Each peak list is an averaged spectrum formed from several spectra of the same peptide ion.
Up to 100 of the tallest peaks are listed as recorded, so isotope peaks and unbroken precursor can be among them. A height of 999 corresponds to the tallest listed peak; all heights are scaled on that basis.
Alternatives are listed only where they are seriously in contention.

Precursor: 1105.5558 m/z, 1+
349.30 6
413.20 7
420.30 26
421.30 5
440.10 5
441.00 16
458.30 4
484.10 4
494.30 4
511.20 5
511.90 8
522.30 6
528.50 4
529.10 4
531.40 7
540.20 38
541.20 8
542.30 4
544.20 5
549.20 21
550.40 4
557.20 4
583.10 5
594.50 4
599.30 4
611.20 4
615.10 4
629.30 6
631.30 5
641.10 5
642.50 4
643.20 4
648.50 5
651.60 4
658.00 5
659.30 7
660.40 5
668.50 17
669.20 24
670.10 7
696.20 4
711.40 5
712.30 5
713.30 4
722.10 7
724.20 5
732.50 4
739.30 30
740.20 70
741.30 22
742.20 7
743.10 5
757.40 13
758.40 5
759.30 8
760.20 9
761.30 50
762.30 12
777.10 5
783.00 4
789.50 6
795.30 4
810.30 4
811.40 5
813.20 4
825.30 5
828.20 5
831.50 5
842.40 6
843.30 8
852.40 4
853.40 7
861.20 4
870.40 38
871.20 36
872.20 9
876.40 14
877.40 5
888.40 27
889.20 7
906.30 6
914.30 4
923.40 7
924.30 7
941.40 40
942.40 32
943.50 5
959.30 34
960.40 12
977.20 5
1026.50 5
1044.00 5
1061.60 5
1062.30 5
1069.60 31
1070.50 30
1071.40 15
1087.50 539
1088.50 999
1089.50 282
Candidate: QTDLVEAMAK
Reliability: confident, 99%
Modifications: none
Elemental formula: C46H80N12O17S
Share of listed intensity explained: 58%
Species: Escherichia coli
Order not shown by the fragments: Q1-V5, E6-K10
Fragment matches: precursor-NH3 (1088.50) | precursor-H2O (1087.50) | b9-H2O (941.40) | b8-H2O (870.40) | b7-H2O (739.30) | y5 (549.20)

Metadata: The origin of the sample is Escherichia coli. Fragmentation mode: CID. Fragment m/z values are accurate only to about 0.5.